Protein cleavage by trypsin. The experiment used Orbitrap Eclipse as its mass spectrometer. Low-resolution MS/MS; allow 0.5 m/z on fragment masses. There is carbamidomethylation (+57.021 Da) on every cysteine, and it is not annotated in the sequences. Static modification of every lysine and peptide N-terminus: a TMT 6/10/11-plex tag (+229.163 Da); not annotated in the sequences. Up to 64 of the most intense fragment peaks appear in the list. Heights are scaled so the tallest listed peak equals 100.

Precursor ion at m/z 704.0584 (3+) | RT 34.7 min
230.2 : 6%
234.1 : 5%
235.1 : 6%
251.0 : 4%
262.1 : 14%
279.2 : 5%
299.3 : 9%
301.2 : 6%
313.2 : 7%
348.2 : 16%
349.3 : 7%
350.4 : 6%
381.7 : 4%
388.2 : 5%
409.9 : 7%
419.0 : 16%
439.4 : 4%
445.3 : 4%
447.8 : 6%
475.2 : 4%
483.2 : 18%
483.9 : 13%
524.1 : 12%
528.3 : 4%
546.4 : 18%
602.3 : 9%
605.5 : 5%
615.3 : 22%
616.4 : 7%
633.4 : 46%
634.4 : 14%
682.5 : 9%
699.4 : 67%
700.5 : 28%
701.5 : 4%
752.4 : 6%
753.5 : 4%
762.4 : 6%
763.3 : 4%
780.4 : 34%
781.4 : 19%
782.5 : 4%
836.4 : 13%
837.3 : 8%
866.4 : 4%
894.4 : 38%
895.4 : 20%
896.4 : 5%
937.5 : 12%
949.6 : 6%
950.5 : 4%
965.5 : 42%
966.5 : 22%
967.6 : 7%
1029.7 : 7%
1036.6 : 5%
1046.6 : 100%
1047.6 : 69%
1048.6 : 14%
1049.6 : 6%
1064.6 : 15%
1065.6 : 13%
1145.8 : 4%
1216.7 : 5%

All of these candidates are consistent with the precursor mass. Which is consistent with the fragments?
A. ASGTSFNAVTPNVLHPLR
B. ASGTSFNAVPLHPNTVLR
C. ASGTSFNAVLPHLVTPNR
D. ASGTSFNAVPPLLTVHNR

Answer: B

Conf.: high
Peak annotations:
y9+ 1046.6
y9+ isotope 1047.6
y6+ 699.4
b5+ 633.4
b8+ 965.5
b7+ 894.4
b6+ 780.4
y6+ isotope 700.5
b8+ isotope 966.5
b5-H2O+ 615.3
b7+ isotope 895.4
b6+ isotope 781.4
b4+ 546.4
y7++ 419.0
b9+ 1064.6
b5+ isotope 634.4
y7+ 836.4
a8+ 937.5
y9++ or b9-H2O++ 524.1
y5+ 602.3
y7+ isotope 837.3
b5-H2O+ isotope 616.4
y8+ 949.6
b1+ 301.2
a6+ 752.4
b6-H2O+ 762.4
y11+ 1216.7
b2+ 388.2
y8+ isotope 950.5
a7+ 866.4
y10+ 1145.8
b4-H2O+ 528.3
b3+ 445.3
b6-H2O+ isotope 763.3